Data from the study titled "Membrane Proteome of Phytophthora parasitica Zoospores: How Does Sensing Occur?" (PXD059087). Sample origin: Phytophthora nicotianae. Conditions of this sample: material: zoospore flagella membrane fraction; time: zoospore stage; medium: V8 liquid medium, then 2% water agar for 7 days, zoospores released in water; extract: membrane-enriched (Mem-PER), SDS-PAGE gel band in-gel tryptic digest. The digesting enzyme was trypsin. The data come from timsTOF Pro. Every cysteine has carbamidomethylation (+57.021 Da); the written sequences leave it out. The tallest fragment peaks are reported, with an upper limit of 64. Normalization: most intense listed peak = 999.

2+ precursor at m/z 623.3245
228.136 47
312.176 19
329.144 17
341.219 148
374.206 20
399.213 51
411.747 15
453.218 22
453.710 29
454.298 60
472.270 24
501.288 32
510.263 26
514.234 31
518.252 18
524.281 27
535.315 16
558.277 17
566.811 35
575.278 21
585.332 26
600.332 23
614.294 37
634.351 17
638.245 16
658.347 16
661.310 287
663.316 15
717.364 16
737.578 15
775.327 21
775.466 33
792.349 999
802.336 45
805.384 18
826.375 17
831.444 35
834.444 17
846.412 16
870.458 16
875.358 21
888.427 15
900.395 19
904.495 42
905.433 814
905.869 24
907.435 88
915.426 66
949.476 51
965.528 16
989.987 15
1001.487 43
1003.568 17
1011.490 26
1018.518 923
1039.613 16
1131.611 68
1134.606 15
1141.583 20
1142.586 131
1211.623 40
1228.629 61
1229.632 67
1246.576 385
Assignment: NILIMFDSHR
Posterior probability: 99%
Alternative assignments: none
Monoisotopic mass: 1244.6336 Da
Precursor error: +0.7 ppm
Intensity explained: 67%
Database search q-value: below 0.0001
Measured neutral mass: 1244.634 Da
Order not shown by the fragments: H9-R10
Peaks accounted for: {"y2+": 312.18, "y3+": 399.21, "y4+": 514.23, "y5+": 661.31, "y6+": 792.35, "y7+": 905.43, "y7++": 453.22, "y8+": 1018.52, "y9+": 1131.61, "b2+": 228.14, "b3+": 341.22, "b4+": 454.30, "b5+": 585.33, "y6-NH3+": 775.33, "y8-NH3+": 1001.49}